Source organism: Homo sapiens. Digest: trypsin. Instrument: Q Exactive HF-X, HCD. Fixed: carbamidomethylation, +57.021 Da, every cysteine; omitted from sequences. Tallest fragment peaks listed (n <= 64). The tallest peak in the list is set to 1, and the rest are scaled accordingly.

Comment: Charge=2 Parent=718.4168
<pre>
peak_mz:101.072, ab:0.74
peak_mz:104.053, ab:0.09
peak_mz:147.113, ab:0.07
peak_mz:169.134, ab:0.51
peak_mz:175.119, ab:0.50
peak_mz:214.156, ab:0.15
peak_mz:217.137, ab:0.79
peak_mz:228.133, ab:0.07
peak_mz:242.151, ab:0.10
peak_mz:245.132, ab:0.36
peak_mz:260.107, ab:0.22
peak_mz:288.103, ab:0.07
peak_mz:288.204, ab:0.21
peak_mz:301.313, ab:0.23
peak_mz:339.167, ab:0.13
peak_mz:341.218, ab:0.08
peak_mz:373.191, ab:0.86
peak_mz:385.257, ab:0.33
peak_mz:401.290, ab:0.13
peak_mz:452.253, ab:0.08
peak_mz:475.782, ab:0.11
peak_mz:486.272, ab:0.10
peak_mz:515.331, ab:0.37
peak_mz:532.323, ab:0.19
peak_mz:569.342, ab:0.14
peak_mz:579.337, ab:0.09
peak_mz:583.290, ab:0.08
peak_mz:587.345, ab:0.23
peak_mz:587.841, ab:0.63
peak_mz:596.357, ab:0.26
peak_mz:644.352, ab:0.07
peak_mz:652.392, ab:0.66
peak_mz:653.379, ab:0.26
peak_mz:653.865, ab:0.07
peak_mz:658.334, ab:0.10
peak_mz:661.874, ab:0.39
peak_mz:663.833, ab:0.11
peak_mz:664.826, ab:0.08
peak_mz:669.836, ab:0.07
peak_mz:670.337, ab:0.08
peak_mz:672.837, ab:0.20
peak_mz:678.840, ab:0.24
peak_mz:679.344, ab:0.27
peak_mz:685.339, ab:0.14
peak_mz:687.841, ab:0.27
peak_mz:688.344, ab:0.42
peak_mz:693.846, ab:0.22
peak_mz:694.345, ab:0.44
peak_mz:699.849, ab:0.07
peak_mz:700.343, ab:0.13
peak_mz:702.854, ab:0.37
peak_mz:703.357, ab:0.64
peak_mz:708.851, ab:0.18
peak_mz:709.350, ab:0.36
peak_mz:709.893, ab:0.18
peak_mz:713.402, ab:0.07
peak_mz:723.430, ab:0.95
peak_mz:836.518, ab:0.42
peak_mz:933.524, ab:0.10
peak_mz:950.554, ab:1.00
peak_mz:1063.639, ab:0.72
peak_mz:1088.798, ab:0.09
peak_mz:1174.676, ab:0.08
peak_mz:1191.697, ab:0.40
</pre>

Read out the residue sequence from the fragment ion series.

At charge 2+, a precursor m/z of 718.4168 gives a neutral mass of 1434.819 Da.

The y ions, taken from the C-terminus, build up from water plus a proton (19.018):
y1 175.119: +156.101 = R
y2 288.204: +113.085 = L/I
y3 401.290: +113.086 = L/I
y4 515.331: +114.041 = N
y5 652.392: +137.061 = H
y6 723.430: +71.038 = A
y7 836.518: +113.088 = L/I
y8 950.554: +114.036 = N
y9 1063.639: +113.085 = L/I
y10 1191.697: +128.058 = Q
Last y ion to whole peptide (MH+): 244.13 = possibly F + P, or L/I + M

The b series is read from the N-terminus and starts from a proton (1.007):
b2 245.132: +244.125 = possibly F + P, or L/I + M
b3 373.191: +128.059 = Q
b4 486.272: +113.081 = L/I
b6 713.402: +227.130 = possibly A + R, or L/I + N, or Q + V

Putting the steps together: [244.125]QLNLAHNLLR. This is not a full sequence. Leu and Ile weigh the same, so both are written L.

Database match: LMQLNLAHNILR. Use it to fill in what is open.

244.125 Da is LM, whose residues add up to 244.125.
Total: 1434.813 Da calculated, 1434.819 Da from the precursor.

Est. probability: 99%
Interpreted peaks: 175.12 y1, 288.20 y2, 401.29 y3, 515.33 y4, 652.39 y5, 723.43 y6, 836.52 y7, 950.55 y8, 475.78 y8(2+), 1063.64 y9, 532.32 y9(2+), 1191.70 y10, 596.36 y10(2+), 661.87 y11(2+), 245.13 b2, 373.19 b3, 486.27 b4, 713.40 b6, 933.52 y8-NH3, 1174.68 y10-NH3, 587.84 y10-NH3(2+), 583.29 b5-NH3, 452.25 b8-H2O(2+), 217.14 a2, 214.16 int QL-CO, 228.13 int LN, 242.15 int QL, 260.11 int MQ, 341.22 int LNL, 101.07 immonium Q, 104.05 immonium M